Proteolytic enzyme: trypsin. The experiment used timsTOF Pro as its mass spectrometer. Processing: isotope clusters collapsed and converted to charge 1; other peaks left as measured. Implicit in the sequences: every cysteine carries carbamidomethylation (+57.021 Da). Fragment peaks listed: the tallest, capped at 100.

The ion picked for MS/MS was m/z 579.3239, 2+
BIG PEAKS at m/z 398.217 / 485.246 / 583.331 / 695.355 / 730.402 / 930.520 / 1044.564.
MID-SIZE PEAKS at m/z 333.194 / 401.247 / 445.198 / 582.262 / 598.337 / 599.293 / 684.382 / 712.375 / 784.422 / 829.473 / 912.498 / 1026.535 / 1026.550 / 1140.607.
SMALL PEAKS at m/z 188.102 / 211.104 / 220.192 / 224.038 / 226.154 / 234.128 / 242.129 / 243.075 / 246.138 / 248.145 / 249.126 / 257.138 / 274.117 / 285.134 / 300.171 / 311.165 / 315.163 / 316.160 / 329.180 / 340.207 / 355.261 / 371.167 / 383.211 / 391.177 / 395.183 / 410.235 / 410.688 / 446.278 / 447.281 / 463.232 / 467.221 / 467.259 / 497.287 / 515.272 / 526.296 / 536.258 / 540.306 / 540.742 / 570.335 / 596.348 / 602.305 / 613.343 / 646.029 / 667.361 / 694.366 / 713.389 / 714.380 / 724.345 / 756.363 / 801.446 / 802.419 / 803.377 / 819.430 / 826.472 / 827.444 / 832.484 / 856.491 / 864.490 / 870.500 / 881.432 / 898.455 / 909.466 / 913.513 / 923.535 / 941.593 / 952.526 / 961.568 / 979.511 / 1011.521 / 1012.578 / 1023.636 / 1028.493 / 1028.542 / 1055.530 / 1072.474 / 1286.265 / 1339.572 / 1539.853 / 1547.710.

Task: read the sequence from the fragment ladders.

For precursor m/z 579.3239 and charge 2+: neutral mass 1156.633 Da.

Here is the y series, read from the C-terminus and starting from water plus a proton (19.018):
y2 333.194: +314.176 = maybe K + W; order not shown
y3 446.278: +113.084 = L/I
y4 583.331: +137.053 = H
y5 730.402: +147.071 = F
y6 829.473: +99.071 = V
y7 930.520: +101.047 = T
y8 1044.564: +114.044 = N
Last y ion to MH+: 113.08 = L/I

Take a proton (1.007) as the start and read the b series from the N-terminus:
b? 329.180: +328.173 = a gap (residues unknown)
b? 712.375: +383.195 = a gap (residues unknown)
Interval from the last b ion to the full peptide (MH+ less H2O): 427.25 = a gap (residues unknown)

That gives LNTVFHL[314.176]; these steps do not settle the rest. L is written for L/I.

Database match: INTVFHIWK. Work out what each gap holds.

- WK: calculated 314.174, observed 314.176
Total: 1156.639 Da calculated, 1156.633 Da from the precursor.

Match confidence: 0.99
Identified fragments:
ion	m/z
y2	333.194
y3	446.278
y4	583.331
y5	730.402
y6	829.473
y7	930.520
y8	1044.564
b3	329.180
b6	712.375
y2-17	316.160
y5-17	713.389
y7-18	912.498
y8-18	1026.550
b2-17	211.104
b3-18	311.165
b4-18	410.235
b6-18	694.366
b6-17	695.355
a6	684.382
int(FH-28)	257.138
int(FH)	285.134
int(IW)	300.171
int(FHI)	398.217
int(VFHI)	497.287